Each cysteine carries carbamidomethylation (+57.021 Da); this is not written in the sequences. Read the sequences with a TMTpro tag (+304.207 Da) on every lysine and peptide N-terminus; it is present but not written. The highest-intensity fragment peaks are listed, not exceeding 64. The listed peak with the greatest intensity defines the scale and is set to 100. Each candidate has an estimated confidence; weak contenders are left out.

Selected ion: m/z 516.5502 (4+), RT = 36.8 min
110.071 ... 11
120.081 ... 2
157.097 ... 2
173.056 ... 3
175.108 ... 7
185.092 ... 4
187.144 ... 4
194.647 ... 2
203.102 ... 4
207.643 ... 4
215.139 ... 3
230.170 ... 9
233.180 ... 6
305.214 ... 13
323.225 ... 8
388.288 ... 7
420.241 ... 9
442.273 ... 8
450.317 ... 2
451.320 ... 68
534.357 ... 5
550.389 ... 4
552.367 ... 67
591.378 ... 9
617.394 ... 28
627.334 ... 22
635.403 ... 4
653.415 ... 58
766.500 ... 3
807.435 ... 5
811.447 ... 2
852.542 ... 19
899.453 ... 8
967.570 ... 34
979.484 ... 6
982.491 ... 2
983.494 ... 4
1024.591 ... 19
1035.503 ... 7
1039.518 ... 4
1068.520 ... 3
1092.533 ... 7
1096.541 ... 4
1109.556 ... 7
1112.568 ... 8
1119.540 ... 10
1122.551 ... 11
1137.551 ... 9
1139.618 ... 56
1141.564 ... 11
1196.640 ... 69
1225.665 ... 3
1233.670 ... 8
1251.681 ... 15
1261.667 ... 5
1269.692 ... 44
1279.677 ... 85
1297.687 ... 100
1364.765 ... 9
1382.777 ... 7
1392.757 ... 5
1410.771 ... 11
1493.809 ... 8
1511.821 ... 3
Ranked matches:
1) DKDGDGTITTK, confident, 99%
Mods: only the fixed ones | Intensity explained: 72% | Neutral mass: 2062.172 Da | Peptide ends: one end was not made by the enzyme | Order not fixed by the main ion series: none
Peak identities:
110.071 ... 11 <?>
120.081 ... 2 <?>
157.097 ... 2 <?>
173.056 ... 3 <int(DG)>
175.108 ... 7 <int(TT-CO)>
185.092 ... 4 <int(TT-H2O)>
187.144 ... 4 <int(TI-CO)>
194.647 ... 2 <?>
203.102 ... 4 <int(TT)>
207.643 ... 4 <?>
215.139 ... 3 <int(TI)>
230.170 ... 9 <?>
233.180 ... 6 <?>
305.214 ... 13 <intact tag>
323.225 ... 8 <?>
388.288 ... 7 <?>
420.241 ... 9 <b1>
442.273 ... 8 <?>
450.317 ... 2 <?>
451.320 ... 68 <y1>
534.357 ... 5 <y2-H2O>
550.389 ... 4 <?>
552.367 ... 67 <y2>
591.378 ... 9 <?>
617.394 ... 28 <?>
627.334 ... 22 <?>
635.403 ... 4 <y3-H2O>
653.415 ... 58 <y3>
766.500 ... 3 <y4>
807.435 ... 5 <?>
811.447 ... 2 <?>
852.542 ... 19 <b2>
899.453 ... 8 <?>
967.570 ... 34 <b3>
979.484 ... 6 <?>
982.491 ... 2 <?>
983.494 ... 4 <?>
1024.591 ... 19 <b4>
1035.503 ... 7 <?>
1039.518 ... 4 <?>
1068.520 ... 3 <?>
1092.533 ... 7 <?>
1096.541 ... 4 <?>
1109.556 ... 7 <?>
1112.568 ... 8 <?>
1119.540 ... 10 <?>
1122.551 ... 11 <?>
1137.551 ... 9 <?>
1139.618 ... 56 <b5>
1141.564 ... 11 <?>
1196.640 ... 69 <b6>
1225.665 ... 3 <?>
1233.670 ... 8 <?>
1251.681 ... 15 <?>
1261.667 ... 5 <?>
1269.692 ... 44 <a7>
1279.677 ... 85 <b7-H2O>
1297.687 ... 100 <b7>
1364.765 ... 9 <?>
1382.777 ... 7 <a8>
1392.757 ... 5 <b8-H2O>
1410.771 ... 11 <b8>
1493.809 ... 8 <b9-H2O>
1511.821 ... 3 <b9>

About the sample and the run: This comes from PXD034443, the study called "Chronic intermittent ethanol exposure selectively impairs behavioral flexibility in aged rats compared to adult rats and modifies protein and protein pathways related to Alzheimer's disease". Material from Rattus norvegicus was analysed. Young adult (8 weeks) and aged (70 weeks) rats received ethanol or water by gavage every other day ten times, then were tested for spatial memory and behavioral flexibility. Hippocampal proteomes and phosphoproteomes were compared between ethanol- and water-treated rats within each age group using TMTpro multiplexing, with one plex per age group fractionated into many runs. Conditions of this sample: material: hippocampus; time: aged (70 weeks old at start); tmt mix: ethanol gavage and water gavage rats; fraction: 24. The protease used was trypsin. Tandem mass spectra were obtained on Q Exactive HF.